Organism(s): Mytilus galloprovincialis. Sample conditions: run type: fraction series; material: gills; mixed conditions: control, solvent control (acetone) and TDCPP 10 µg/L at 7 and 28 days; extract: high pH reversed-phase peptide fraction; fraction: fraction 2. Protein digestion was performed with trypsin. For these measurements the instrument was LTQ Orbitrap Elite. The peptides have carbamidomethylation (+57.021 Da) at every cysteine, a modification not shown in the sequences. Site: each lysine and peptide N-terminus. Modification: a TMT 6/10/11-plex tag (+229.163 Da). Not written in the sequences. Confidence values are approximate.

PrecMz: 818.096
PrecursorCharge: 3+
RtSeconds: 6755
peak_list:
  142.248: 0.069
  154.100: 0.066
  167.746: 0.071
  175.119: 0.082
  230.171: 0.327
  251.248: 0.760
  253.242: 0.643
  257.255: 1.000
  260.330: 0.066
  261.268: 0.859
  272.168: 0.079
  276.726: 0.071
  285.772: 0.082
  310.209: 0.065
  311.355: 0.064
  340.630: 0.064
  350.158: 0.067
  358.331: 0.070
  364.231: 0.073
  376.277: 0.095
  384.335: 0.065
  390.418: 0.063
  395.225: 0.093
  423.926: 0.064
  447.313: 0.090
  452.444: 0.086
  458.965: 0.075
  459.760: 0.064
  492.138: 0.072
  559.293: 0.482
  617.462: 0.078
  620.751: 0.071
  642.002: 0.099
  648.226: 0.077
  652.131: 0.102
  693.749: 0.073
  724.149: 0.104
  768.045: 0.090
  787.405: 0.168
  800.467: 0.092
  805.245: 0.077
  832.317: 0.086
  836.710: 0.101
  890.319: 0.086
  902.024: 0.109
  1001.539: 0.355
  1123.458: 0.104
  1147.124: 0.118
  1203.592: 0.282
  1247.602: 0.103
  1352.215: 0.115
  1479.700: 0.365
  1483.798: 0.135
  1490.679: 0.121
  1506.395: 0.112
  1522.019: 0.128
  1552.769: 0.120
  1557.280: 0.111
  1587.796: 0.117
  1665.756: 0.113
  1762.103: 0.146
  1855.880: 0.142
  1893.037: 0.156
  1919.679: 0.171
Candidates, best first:
1. AKEADFESDTLLDQQQR (0.99)
Formula: C99[13C]8H172N26[15N]2O37
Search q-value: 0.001
Observed mass: 2451.266 Da
Order not fixed by the main ion series: A1-E3, A4-D5, F6-E7, S8-D9, L12-D13
Assigned peaks:
175.119	y1
230.171	whole tag
559.293	y4
787.405	y6
1001.539	y8
1203.592	y10
1479.700	y12
1552.769	b10
1665.756	y14